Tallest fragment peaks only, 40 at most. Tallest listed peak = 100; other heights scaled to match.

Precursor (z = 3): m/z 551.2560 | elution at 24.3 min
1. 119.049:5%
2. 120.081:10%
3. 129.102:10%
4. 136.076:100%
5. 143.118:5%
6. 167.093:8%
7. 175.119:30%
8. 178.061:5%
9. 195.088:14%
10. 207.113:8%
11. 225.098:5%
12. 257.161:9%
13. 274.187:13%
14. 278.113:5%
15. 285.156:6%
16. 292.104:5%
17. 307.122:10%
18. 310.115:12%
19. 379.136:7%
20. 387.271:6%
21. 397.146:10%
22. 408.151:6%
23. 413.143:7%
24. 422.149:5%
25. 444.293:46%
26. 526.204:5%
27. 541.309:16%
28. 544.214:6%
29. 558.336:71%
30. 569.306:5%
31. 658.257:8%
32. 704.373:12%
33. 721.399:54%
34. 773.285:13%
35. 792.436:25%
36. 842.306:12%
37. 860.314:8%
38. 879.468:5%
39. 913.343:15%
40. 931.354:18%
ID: GDHSFNDSAYNGLVR
ID confidence: confident, 98%
Calculated mass: 1650.7386 Da
Mass error: +4.5 ppm
Explained intensity: 87%
Bonds covered: 12 of 14
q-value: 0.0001
Organism: Coprothermobacter proteolyticus
Precursor neutral mass: 1650.746 Da
Order not fixed by the main ion series: G1-H3
Peaks accounted for: {"175.119": "y1 +R", "274.187": "y2 +V", "387.271": "y3 +L", "444.293": "y4 +G", "558.336": "y5 +N", "721.399": "y6 +Y", "792.436": "y7 +A", "879.468": "y8 +S", "310.115": "b3 +GDH", "397.146": "b4 +S", "544.214": "b5 +F", "658.257": "b6 +N", "773.285": "b7 +D", "860.314": "b8 +S", "931.354": "b9 +A", "257.161": "y2-NH3", "541.309": "y5-NH3", "704.373": "y6-NH3", "292.104": "b3-H2O", "379.136": "b4-H2O", "526.204": "b5-H2O", "842.306": "b8-H2O", "422.149": "b8-NH3(2+)", "913.343": "b9-H2O", "225.098": "internal HS", "278.113": "internal YN", "285.156": "internal NGL", "120.081": "F immonium", "136.076": "Y immonium"}

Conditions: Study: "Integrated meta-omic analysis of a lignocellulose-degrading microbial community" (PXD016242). Sample conditions: organism: SEM1b microbial consortium (Ruminiclostridium thermocellum, Coprothermobacter proteolyticus, Methanothermobacter thermautotrophicus and others); material: cells from culture; medium: spruce cellulose medium; time: 23 h. The peptides come from proteins digested with trypsin. The instrument was Q Exactive, and the fragmentation method was HCD.